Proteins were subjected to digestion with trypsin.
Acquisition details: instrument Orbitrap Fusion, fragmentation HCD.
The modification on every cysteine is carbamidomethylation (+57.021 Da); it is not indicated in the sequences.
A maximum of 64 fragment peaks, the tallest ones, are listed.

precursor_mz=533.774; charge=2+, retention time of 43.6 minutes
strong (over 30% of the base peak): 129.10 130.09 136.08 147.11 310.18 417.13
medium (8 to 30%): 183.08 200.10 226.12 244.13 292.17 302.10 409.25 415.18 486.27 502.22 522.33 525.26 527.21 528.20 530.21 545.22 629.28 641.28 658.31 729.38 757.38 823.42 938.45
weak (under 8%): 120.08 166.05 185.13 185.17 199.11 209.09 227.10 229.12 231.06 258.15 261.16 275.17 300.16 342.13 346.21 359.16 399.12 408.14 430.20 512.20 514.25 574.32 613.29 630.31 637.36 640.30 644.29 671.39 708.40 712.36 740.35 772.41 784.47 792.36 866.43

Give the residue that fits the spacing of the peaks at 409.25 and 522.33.
The distance between the peaks is 113.08, which fits the residue mass of leucine or isoleucine (L/I), 113.08.

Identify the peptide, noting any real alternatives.
KDDADLVYK
Chance of being right: 0.99
Alternative assignments: none

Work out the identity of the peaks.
{"y1-H2O": 129.10, "y1-NH3": 130.09, "immonium Y": 136.08, "y1": 147.11, "b2-H2O": 226.12, "b2-NH3": 227.10, "internal DL": 229.12, "internal DD": 231.06, "b2": 244.13, "y2-H2O": 292.17, "internal ADL": 300.16, "internal DDA": 302.10, "y2": 310.18, "b3-NH3": 342.13, "b3": 359.16, "y3": 409.25, "internal DADL": 415.18, "internal DDAD": 417.13, "b4": 430.20, "y4": 522.33, "prec-NH3 2+": 525.26, "b5-H2O": 527.21, "b5-NH3": 528.20, "b5": 545.22, "a6": 630.31, "y5": 637.36, "b6-H2O": 640.30, "b6-NH3": 641.28, "b6": 658.31, "y6": 708.40, "a7": 729.38, "b7-NH3": 740.35, "b7": 757.38, "y7": 823.42, "y8": 938.45}
Apparently also in the isolation window: LAVIGKPNAGK, 2+, precursor 534.33. Ions: b2 185.13, y3 275.17, y5 486.27, y7 671.39, y8 784.47